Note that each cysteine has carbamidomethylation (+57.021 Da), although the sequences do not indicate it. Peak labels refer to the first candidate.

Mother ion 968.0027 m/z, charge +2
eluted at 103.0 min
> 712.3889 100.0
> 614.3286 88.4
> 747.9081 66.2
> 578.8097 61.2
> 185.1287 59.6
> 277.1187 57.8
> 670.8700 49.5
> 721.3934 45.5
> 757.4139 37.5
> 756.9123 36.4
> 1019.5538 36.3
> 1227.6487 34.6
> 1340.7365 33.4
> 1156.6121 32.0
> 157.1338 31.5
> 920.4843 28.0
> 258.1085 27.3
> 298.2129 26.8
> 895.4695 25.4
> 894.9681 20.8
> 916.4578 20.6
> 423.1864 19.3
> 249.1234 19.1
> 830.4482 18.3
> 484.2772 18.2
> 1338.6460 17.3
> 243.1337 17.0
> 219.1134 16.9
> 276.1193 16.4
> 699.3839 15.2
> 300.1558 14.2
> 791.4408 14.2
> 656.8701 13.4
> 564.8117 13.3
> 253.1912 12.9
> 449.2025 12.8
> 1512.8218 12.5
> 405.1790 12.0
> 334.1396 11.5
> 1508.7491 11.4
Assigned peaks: [(157.1338, "a2"), (185.1287, "b2"), (219.1134, "int(AF)"), (243.1337, "int(LE)"), (249.1234, "int(FE-28)"), (258.1085, "y3-18"), (276.1193, "y3"), (277.1187, "int(FE)"), (298.2129, "b3"), (300.1558, "int(LEG)"), (334.1396, "int(FEG)"), (405.1790, "y4-18"), (423.1864, "y4"), (449.2025, "int(TAFE)"), (484.2772, "b5"), (578.8097, "b11^2"), (614.3286, "b12^2"), (670.8700, "b13^2"), (712.3889, "b14-18^2"), (721.3934, "b14^2"), (747.9081, "b15-18^2"), (756.9123, "b15^2"), (757.4139, "b15^2 M+1"), (791.4408, "b8"), (830.4482, "b16^2"), (894.9681, "b17^2"), (895.4695, "b17^2 M+1"), (916.4578, "y9"), (920.4843, "b9"), (1019.5538, "b10"), (1156.6121, "b11"), (1227.6487, "b12"), (1338.6460, "y13"), (1340.7365, "b13"), (1508.7491, "y15"), (1512.8218, "b15")]
Top hit: ALLEGLGHEVHALTAFEGA
Estimated probability: 99%
Modified residues: none
Elemental formula: C87H135N23O27
Calculated monoisotopic mass: 1933.9898 Da
Precursor mass error: +0.6 ppm
Organism: Paracoccus denitrificans
Measured neutral mass: 1933.991 Da

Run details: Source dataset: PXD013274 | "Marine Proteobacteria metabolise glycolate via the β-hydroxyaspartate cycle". Taxon: Paracoccus denitrificans PD1222. Sample details: strain: PD1222; material: cells; time: mid-exponential phase; extract: SDS lysate, tryptic peptides (SP3). Protein digestion was performed with trypsin. Recorded on Q Exactive.